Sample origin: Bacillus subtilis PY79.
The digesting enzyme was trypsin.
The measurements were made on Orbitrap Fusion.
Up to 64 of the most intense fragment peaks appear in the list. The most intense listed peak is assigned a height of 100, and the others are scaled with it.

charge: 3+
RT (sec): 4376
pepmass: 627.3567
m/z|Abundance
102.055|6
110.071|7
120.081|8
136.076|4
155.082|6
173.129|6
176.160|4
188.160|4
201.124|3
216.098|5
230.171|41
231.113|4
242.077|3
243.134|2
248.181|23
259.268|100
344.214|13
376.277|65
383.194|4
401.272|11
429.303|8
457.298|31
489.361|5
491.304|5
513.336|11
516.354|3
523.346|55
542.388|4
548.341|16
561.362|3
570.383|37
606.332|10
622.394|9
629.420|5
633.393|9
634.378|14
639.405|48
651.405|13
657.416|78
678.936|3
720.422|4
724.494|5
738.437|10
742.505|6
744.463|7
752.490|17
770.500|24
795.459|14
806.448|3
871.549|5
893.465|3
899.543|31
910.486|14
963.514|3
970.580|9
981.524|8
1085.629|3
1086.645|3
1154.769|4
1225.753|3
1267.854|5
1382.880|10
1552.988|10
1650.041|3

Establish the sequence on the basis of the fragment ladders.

Precursor (3+) at m/z 627.3567: neutral mass 1879.048 Da.

y-ion series, C-terminus onward, starting at 19.018 (water plus a proton):
y1 376.277: +357.259 = K(+229.16)
y2 523.346: +147.069 = F
y3 651.405: +128.059 = Q
y4 738.437: +87.032 = S
y5 795.459: +57.022 = G
y6 910.486: +115.027 = D
y7 981.524: +71.038 = A
Spacing between the final y ion and MH+: 898.53 = unidentified residues

b series, read from the N-terminus, beginning at a proton (1.007):
b1 344.214: +343.207 = N with the terminal +229.16
b2 457.298: +113.084 = L/I
b3 570.383: +113.085 = L/I
b4 657.416: +87.033 = S
b5 770.500: +113.084 = L/I
b6 899.543: +129.043 = E
b7 970.580: +71.037 = A

Spectrum assigned to [TMT6plex]-NLLSIEADGSQFK[TMT6plex] (calc. 1879.046 Da). The steps do not tell L from I, so the letters chosen there are not shown by the ladders.

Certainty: 99%
Annotation: b4 657.416; y1 376.277; y2 523.346; b4-H2O 639.405; intact tag 230.171; b3 570.383; b2 457.298; b6 899.543; b5 770.500; b5-H2O 752.490; y5 795.459; y3-NH3 634.378; y6 910.486; b1 344.214; y3 651.405; y4 738.437; y3-H2O 633.393; b7 970.580; a2 429.303; y7 981.524; imm. F 120.081; a5 742.505; imm. E 102.055; LS-CO internal 173.129; a4 629.420; a6 871.549; SQ internal 216.098; a3 542.388; y4-H2O 720.422; LS internal 201.124; y7-H2O 963.514; y6-NH3 893.465; IE internal 243.134